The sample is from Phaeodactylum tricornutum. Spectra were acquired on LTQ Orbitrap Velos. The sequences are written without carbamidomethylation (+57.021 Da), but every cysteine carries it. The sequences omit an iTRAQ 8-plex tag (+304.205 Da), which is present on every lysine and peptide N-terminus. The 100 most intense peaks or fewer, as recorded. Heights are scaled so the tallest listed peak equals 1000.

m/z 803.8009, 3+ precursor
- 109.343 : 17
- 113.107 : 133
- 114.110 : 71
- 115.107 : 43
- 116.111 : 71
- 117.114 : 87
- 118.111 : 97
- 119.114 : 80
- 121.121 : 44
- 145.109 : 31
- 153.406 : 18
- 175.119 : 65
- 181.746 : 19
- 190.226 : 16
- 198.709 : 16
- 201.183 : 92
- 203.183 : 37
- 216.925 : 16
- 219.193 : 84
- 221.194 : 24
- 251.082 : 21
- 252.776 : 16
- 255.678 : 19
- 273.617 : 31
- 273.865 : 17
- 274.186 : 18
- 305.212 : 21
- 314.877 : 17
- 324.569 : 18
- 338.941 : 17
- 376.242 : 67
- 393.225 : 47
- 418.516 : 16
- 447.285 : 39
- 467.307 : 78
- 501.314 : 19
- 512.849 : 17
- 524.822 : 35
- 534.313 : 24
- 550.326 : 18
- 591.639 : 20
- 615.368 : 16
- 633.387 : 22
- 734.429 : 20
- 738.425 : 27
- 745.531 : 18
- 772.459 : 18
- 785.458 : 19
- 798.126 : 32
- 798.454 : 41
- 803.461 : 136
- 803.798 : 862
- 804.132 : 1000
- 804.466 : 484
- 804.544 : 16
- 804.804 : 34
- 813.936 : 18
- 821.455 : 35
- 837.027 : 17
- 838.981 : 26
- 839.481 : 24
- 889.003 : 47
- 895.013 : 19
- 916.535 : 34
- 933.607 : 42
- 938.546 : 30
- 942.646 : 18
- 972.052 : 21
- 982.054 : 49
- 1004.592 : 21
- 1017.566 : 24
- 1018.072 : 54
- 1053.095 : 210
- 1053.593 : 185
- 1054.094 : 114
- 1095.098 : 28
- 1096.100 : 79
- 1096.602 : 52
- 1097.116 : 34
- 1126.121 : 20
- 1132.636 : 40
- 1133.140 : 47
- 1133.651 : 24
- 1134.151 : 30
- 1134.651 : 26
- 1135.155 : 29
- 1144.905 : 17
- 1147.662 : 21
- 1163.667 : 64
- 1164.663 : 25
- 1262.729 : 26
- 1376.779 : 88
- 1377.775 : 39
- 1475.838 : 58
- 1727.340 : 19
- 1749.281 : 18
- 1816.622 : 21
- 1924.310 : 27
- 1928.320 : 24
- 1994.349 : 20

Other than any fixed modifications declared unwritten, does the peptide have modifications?
No reportable modification.

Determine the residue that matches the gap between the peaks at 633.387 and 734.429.
Gap 101.042: threonine (T), residue mass 101.048.

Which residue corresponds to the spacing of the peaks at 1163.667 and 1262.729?
The step is 99.062; valine (V) has residue mass 99.068 and matches it.

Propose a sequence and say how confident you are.
- AASVTSIVNVDDKVQVR (0.99)

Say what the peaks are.
tag reporter at 113.107 | tag reporter at 114.110 | tag reporter at 115.107 | tag reporter at 116.111 | tag reporter at 117.114 | tag reporter at 118.111 | tag reporter at 119.114 | tag reporter at 121.121 | y1 at 175.119 | y2 at 274.186 | cleaved tag at 305.212 | b1 at 376.242 | b2 at 447.285 | y5^2 at 467.307 | y4 at 501.314 | y6^2 at 524.822 | b3 at 534.313 | b4-H2O at 615.368 | b4 at 633.387 | b5 at 734.429 | y10^2 at 738.425 | prec-NH3^3 at 798.126 | prec-NH3^3 M+1 at 798.454 | prec^3 at 803.798 | prec^3 M+1 at 804.132 | prec^3 M+2 at 804.466 | prec^3 M+3 at 804.804 | b6 at 821.455 | y13^2 at 889.003 | b7-H2O at 916.535 | y5 at 933.607 | y14^2 at 938.546 | y15^2 at 982.054 | b14^2 at 1004.592 | y16^2 at 1017.566 | y16^2 M+1 at 1018.072 | b9 at 1147.662 | y7 at 1163.667 | y7 M+1 at 1164.663 | y8 at 1262.729 | y9 at 1376.779 | y9 M+1 at 1377.775 | y10 at 1475.838

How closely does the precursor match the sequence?
Calculated m/z 803.8022 implies an error of -1.6 ppm.

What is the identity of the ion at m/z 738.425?
The signal at m/z 738.425 is annotated y10^2: the last 10 residues (VNVDDKVQVR), charge 2+.